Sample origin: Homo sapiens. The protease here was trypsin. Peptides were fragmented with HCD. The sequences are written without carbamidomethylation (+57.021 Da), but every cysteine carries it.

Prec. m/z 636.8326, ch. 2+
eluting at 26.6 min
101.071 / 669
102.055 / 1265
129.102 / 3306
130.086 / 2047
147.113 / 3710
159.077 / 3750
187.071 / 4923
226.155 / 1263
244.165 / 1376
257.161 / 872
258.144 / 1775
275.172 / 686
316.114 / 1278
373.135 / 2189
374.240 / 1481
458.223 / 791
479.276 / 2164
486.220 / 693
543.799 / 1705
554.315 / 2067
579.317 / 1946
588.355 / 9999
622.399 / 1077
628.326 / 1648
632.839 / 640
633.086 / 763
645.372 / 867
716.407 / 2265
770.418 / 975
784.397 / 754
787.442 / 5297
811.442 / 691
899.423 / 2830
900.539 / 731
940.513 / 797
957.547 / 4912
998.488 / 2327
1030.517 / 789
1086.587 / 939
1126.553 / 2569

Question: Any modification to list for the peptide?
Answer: Nope.

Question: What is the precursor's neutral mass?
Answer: 1271.651 Da, where the mass equals 2 times (m/z − 1.00728).

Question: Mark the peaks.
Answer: y1 at 147.113; y2 at 275.172; y3 at 374.240; y5 at 645.372; y6 at 716.407; y7 at 787.442; y9 at 957.547; y9 2+ at 479.276; y10 at 1086.587; y10 2+ at 543.799; y11 2+ at 579.317; b2 at 187.071; b3 at 316.114; b4 at 373.135; b5 at 486.220; b8 at 784.397; b9 at 899.423; b10 at 998.488; b11 at 1126.553; y1-H2O at 129.102; y1-NH3 at 130.086; y2-H2O at 257.161; y2-NH3 at 258.144; y7-NH3 at 770.418; y9-NH3 at 940.513; a2 at 159.077; a5 at 458.223; immonium Q at 101.071; immonium E at 102.055

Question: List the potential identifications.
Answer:
1. DAEGLAARDVQK | 99%

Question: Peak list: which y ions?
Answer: y1, y2, y3, y5, y6, y7, y9, y10 and y11.